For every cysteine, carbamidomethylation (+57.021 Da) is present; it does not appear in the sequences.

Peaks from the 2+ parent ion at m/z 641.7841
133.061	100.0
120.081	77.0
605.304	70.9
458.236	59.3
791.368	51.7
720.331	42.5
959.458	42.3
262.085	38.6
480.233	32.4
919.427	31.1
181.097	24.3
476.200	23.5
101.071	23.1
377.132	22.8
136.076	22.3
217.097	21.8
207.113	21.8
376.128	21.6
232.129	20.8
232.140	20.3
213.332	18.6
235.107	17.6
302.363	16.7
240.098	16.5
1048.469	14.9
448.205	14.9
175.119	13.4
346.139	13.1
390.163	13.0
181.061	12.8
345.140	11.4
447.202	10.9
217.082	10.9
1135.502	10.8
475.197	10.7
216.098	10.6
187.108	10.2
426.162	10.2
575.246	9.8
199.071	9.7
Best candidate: FSEQADFPEGR
Estimated probability: 90%
Modifications: none
Elemental formula: C56H79N15O20
Precursor mass error: -7.0 ppm
Matched intensity: 51%
Cleavages seen: 9 of 10
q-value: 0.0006
Precursor neutral mass: 1281.554 Da
Matched peaks: 101.071 is immonium Q, 120.081 is immonium F, 175.119 is y1, 199.071 is int(SE-18), 207.113 is a2, 217.082 is int(SE), 217.097 is b2-18, 232.140 is y2, 235.107 is b2, 345.140 is int(SEQ), 346.139 is b3-18, 458.236 is y4, 605.304 is y5, 720.331 is y6, 791.368 is y7, 919.427 is y8, 1048.469 is y9, 1135.502 is y10

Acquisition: Source organism: Legionella pneumophila. enzyme=trypsin. Fragmentation by HCD; spectra measured on Q Exactive.